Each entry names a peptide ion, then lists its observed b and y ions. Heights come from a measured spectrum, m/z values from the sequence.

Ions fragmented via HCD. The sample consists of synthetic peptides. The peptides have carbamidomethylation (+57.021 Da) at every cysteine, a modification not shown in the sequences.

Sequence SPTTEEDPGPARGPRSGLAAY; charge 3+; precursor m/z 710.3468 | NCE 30
    182.08, 500 y1+
    185.09, 1000 b2+
    253.12, 200 y2+
    286.14, 300 b3+
    387.19, 100 b4+
    516.23, 200 b5+
    685.37, 10000 y14++
    742.88, 300 y15++
    760.30, 600 b7+
    807.41, 700 y16++
    871.93, 1100 y17++
    922.45, 1600 y18++
    972.97, 1600 y19++
    974.48, 300 b20++

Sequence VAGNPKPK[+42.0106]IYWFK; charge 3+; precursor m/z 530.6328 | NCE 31
    147.11, 2400 y1+
    171.11, 5200 b2+
    228.13, 700 b3+
    294.18, 3701 y2+
    342.18, 400 b4+
    480.26, 1600 y3+
    512.29, 2800 y7++
    576.33, 1000 y8++
    624.86, 6499 y9++
    643.32, 1801 y4+
    664.38, 300 b7+
    681.88, 900 y10++
    710.39, 6699 y11++
    745.91, 9502 y12++
    756.41, 800 y5+
    926.51, 400 y6+
    1023.57, 10000 y7+
    1151.66, 500 y8+
    1248.71, 800 y9+

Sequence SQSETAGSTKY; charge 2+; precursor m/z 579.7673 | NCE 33
    182.08, 600 y1+
    216.10, 6602 b2+
    303.13, 900 b3+
    310.18, 1600 y2+
    411.22, 900 y3+
    498.26, 700 y4+
    533.22, 400 b5+
    555.28, 2100 y5+
    626.31, 1899 y6+
    727.36, 3101 y7+
    856.40, 1600 y8+
    943.44, 10000 y9+

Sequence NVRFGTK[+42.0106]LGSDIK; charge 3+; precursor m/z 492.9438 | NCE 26
    147.11, 800 y1+
    214.12, 500 b2+
    260.20, 2400 y2+
    316.68, 500 y6++
    370.22, 400 b3+
    401.74, 500 y7++
    423.24, 1700 b7++
    452.26, 200 y8++
    462.26, 600 y4+
    479.78, 200 b8++
    519.28, 6602 y5+
    554.31, 200 y10++
    574.31, 500 b5+
    632.36, 10000 y6+
    675.36, 1500 b6+
    681.89, 1100 y12++
    802.47, 600 y7+
    845.46, 2400 b7+

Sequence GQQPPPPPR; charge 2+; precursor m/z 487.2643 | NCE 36
    186.09, 4399 b2+
    233.64, 1400 y4++
    282.17, 4600 y5++
    330.70, 2900 y6++
    369.22, 1300 y3+
    466.28, 5400 y4+
    563.33, 6299 y5+
    660.38, 10000 y6+
    788.44, 1100 y7+

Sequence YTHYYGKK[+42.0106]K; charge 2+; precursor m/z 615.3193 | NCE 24
    147.11, 1000 y1+
    265.12, 500 b2+
    317.22, 700 y2+
    402.18, 800 b3+
    483.26, 10000 y7++
    502.33, 700 y4+
    533.79, 1700 y8++
    565.24, 700 b4+
    665.40, 1000 y5+
    828.46, 2600 y6+
    965.52, 700 y7+
    1083.53, 900 b8+